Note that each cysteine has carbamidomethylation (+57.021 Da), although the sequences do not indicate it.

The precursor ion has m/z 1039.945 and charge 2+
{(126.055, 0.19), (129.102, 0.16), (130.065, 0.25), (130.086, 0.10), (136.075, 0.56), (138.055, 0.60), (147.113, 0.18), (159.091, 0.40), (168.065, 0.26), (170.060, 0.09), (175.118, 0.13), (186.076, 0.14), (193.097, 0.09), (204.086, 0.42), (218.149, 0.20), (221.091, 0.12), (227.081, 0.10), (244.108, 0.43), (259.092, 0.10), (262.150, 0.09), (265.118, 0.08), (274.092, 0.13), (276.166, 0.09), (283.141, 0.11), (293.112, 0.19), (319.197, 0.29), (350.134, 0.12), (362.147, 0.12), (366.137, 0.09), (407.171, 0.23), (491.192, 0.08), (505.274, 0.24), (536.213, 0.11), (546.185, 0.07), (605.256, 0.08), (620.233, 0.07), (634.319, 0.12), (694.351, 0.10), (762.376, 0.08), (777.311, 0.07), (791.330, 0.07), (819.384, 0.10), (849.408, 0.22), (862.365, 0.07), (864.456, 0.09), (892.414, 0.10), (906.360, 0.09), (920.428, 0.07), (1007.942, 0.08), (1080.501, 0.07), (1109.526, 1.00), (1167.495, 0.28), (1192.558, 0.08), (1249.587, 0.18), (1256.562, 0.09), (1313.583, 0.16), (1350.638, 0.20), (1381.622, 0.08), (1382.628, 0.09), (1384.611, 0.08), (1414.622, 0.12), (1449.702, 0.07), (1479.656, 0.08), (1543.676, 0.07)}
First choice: WGYEETGM[Oxidation]PYSQEWTAK
Chance of being right: 0.99
Modifications: oxidation on M8; Share of listed intensity explained: 59%; Bonds covered: 14 of 16; Neutral mass: 2077.875 Da; Residues whose order the peaks leave open: W1-G2, P9-Y10
Matched peaks:
129.102	y1-H2O
130.086	y1-NH3
136.075	immonium Y
147.113	y1
159.091	immonium W
193.097	internal GY-CO
218.149	y2
221.091	internal GY
244.108	b2
259.092	internal EE
265.118	internal YE-CO
293.112	internal YE
319.197	y3
350.134	internal GYE
407.171	b3
505.274	y4
536.213	b4
605.256	internal PYSQE
634.319	y5
762.376	y6
791.330	internal PYSQEW
849.408	y7
906.360	b8-CH4SO
1007.942	precursor-CH4SO++
1109.526	y9
1192.558	y10-CH4SO
1249.587	y11-CH4SO
1256.562	y10
1313.583	y11
1350.638	y12-CH4SO
1414.622	y12
1543.676	y13

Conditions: The origin of the sample is Homo sapiens. Spectra were acquired by HCD fragmentation.